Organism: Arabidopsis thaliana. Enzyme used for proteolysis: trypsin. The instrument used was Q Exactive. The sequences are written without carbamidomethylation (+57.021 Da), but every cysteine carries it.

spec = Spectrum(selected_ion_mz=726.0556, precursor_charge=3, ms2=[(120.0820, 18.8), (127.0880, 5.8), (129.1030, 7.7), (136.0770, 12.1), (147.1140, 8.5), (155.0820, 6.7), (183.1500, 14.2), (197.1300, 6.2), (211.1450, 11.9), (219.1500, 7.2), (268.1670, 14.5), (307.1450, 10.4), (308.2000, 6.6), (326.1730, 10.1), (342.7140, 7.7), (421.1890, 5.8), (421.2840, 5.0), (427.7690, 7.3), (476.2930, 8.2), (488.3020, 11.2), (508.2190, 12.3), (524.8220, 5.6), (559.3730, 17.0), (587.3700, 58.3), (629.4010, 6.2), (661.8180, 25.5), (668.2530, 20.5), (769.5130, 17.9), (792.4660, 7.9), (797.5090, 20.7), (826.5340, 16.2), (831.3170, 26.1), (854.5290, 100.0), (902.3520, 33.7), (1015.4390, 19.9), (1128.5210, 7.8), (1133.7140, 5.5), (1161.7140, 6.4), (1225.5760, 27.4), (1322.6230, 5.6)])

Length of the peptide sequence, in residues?
Residue count: 19.

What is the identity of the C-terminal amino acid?
K, lysine.

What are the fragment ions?
854.5290: b8 | 587.3700: b5 | 902.3520: y7 | 1225.5760: y10 | 831.3170: y6 | 661.8180: y11++ | 797.5090: b7 | 668.2530: y5 | 1015.4390: y8 | 120.0820: immonium F | 769.5130: a7 | 559.3730: a5 | 826.5340: a8 | 268.1670: int. PLG | 183.1500: int. PL-CO | 508.2190: y4 | 136.0770: immonium Y | 211.1450: int. PL | 488.3020: b4 | 307.1450: y2 | 147.1140: y1 | 476.2930: b9++ | 1128.5210: y9 | 129.1030: y1-H2O | 342.7140: b6++ | 427.7690: b8++ | 155.0820: int. GP | 308.2000: int. PPL | 1161.7140: b11 | 629.4010: b12-NH3++ | 197.1300: int. VP | 421.1890: y3 | 127.0880: int. GP-CO | 1322.6230: y11 | 524.8220: b10++ | 421.2840: int. PPLL

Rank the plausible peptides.
RFALVPLGPPLLAYCSNCK (secure, 99%)

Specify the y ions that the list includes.
y1, y2, y3, y4, y5, y6, y7, y8, y9, y10 and y11.

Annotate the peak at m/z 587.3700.
m/z: 587.3700 | Ion: b5 | Description: the first 5 residues (RFALV), charge 1+

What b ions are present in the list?
b4, b5, b6, b7, b8, b9, b10 and b11.